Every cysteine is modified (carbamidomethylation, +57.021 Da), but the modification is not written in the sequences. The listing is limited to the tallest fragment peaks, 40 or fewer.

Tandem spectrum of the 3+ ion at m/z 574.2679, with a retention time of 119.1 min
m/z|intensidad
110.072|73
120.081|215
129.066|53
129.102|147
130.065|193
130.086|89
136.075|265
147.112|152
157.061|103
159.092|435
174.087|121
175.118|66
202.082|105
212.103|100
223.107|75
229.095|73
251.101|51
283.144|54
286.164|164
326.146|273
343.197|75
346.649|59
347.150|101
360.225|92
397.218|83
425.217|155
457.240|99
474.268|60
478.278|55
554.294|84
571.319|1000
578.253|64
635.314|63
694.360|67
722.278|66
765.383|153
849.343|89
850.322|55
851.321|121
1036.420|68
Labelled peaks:
m/z 147.11: y1+ +K
m/z 360.23: y3+ +NV
m/z 474.27: y4+ +N
m/z 571.32: y5+ +P
m/z 286.16: y5++
m/z 635.31: y10++
m/z 202.08: b2+ +NS
m/z 851.32: b7+
m/z 129.10: y1-H2O+
m/z 130.09: y1-NH3+
m/z 343.20: y3-NH3+
m/z 457.24: y4-NH3+
m/z 554.29: y5-NH3+
m/z 174.09: a2+
m/z 212.10: PN internal
m/z 223.11: SY-CO internal
m/z 229.10: NN internal
m/z 251.10: SY internal
m/z 326.15: PNN internal
m/z 425.22: PNNV internal
m/z 120.08: immonium F
m/z 136.08: immonium Y
m/z 159.09: immonium W
Match: NSSYFVEWIPNNVK with an aluminium ion in place of three protons (+23.958 Da); the site is not settled
Certainty: 90%
Measured neutral mass: 1719.782 Da

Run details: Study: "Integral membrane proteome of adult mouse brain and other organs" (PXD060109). The material is from Mus musculus. Conditions of this sample: genotype: wild type; material: forebrain; extract: integral membrane fraction (carbonate-extracted); time: adult. The digestion used trypsin.